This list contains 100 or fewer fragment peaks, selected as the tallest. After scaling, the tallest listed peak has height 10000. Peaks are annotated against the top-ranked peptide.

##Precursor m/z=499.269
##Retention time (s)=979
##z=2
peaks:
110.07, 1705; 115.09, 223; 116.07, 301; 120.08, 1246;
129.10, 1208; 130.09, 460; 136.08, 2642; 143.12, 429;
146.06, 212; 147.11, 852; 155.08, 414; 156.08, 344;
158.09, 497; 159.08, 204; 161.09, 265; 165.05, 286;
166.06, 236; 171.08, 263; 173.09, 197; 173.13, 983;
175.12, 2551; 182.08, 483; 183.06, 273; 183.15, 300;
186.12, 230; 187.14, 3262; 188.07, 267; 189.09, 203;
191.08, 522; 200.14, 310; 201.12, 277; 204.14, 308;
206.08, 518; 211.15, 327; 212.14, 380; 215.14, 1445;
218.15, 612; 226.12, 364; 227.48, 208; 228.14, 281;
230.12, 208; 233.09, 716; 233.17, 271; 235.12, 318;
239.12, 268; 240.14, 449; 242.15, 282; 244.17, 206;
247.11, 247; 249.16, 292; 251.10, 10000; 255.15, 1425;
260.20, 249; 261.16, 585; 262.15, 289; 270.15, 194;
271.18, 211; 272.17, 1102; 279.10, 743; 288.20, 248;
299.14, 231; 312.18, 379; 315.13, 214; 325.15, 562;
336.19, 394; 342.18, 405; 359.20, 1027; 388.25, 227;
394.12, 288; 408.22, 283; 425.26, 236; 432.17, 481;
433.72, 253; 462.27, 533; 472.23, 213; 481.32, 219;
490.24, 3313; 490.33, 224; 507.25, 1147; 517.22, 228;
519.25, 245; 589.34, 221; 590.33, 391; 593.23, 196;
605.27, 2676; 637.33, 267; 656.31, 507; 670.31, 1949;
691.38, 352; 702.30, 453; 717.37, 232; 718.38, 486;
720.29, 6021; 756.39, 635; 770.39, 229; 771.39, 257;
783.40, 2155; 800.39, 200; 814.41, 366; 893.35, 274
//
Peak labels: a2 187.14, Imm-Y 136.08, y1 175.12, y7 783.40, y6 670.31, b2 215.14, y5 507.25, y1-NH3 158.09, b7-H2O 718.38, y2 262.15
Possible sequences:
1. TIIYGSTSR, probability 0.75
2. TLIYGSTSR, probability 0.20
Leucine and isoleucine cannot be told apart here.
Probable second peptide in the scan: DYDDMSPR, 2+, precursor 499.70. Ions: y2 272.17, b2 279.10, y3 359.20, b3 394.12, y4 490.24, y5 605.27, y6 720.29

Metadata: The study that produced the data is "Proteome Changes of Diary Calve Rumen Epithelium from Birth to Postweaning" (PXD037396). Sample origin: Bos taurus. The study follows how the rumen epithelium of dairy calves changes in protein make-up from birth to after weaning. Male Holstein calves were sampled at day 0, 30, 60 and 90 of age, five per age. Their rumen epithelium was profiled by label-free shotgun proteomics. The sample: strain: Holstein; material: rumen epithelium. Digestion was done with trypsin. Instrument: Q Exactive HF, HCD.